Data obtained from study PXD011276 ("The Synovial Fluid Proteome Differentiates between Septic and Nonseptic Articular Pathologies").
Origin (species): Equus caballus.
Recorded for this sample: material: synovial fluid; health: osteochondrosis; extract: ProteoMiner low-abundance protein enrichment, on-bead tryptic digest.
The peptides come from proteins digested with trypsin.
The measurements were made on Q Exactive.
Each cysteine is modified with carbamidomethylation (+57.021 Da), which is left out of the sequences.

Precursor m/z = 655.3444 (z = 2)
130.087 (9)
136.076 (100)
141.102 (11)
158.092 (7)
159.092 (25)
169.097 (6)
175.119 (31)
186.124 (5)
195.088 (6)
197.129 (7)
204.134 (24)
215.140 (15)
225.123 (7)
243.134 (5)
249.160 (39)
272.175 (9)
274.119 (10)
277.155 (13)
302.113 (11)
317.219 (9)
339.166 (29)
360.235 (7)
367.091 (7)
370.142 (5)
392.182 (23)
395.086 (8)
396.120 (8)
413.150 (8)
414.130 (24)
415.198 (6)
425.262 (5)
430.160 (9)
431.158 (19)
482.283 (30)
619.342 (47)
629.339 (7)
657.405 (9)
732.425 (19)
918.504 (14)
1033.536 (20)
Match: YLDWIHGHIR
Est. probability: 99%
Calculated mass: 1308.6727 Da | Share of listed intensity explained: 62% | Bond coverage: 7 of 9 | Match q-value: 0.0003 | Species: Equus caballus | Observed mass: 1308.674 Da
Identified fragments:
130.087 (9) "?"
136.076 (100) "Y immonium"
141.102 (11) "?"
158.092 (7) "y1-NH3"
159.092 (25) "W immonium"
169.097 (6) "?"
175.119 (31) "y1"
186.124 (5) "?"
195.088 (6) "int HG"
197.129 (7) "?"
204.134 (24) "?"
215.140 (15) "?"
225.123 (7) "?"
243.134 (5) "?"
249.160 (39) "a2"
272.175 (9) "?"
274.119 (10) "int DW-CO"
277.155 (13) "b2"
302.113 (11) "int DW"
317.219 (9) "?"
339.166 (29) "?"
360.235 (7) "?"
367.091 (7) "?"
370.142 (5) "?"
392.182 (23) "b3"
395.086 (8) "?"
396.120 (8) "?"
413.150 (8) "?"
414.130 (24) "?"
415.198 (6) "int LDW"
425.262 (5) "y3"
430.160 (9) "?"
431.158 (19) "?"
482.283 (30) "y4"
619.342 (47) "y5"
629.339 (7) "?"
657.405 (9) "?"
732.425 (19) "y6"
918.504 (14) "y7"
1033.536 (20) "y8"